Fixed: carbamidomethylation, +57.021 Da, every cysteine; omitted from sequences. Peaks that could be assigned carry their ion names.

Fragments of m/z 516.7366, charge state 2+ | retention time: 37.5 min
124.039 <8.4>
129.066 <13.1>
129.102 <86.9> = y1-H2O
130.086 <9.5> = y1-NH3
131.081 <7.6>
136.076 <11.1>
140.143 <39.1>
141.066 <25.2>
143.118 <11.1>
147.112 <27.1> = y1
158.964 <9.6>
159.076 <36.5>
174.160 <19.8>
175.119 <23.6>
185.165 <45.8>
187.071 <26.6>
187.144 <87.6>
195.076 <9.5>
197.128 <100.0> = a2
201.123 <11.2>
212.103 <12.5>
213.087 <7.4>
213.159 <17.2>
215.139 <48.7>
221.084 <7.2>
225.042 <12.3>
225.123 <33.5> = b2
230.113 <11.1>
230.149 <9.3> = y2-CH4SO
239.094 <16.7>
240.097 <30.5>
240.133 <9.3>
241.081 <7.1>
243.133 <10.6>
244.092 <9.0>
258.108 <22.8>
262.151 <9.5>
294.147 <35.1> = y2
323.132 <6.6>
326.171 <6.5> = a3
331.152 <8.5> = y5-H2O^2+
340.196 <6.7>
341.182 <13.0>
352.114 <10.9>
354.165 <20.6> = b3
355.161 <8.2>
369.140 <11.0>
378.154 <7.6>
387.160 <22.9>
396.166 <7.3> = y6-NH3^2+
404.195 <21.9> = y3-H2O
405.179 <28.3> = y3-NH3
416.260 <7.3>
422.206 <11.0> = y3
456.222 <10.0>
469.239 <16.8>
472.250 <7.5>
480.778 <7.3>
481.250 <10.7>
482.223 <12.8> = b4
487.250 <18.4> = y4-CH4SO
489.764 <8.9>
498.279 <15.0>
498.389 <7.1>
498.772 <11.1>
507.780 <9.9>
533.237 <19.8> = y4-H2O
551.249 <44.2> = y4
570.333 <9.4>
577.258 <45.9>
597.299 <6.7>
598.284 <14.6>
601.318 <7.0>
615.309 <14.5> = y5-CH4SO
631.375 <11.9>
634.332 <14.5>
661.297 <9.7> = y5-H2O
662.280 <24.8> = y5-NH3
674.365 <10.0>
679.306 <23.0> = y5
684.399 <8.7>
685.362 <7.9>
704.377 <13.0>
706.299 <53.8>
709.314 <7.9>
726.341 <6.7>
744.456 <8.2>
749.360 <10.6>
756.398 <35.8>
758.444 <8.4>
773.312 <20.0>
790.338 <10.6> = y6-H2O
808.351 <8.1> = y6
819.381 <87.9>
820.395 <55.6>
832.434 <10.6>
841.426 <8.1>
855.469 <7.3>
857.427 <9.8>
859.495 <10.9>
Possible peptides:
  [Gln->pyro-Glu]-QLEQEQM[Oxidation]K, 65%
  [Gln->pyro-Glu]-QIEQEQM[Oxidation]K, 30%
Mass alone cannot separate the I and L versions.

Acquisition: The peptides come from proteins digested with trypsin. The data come from Q Exactive HF.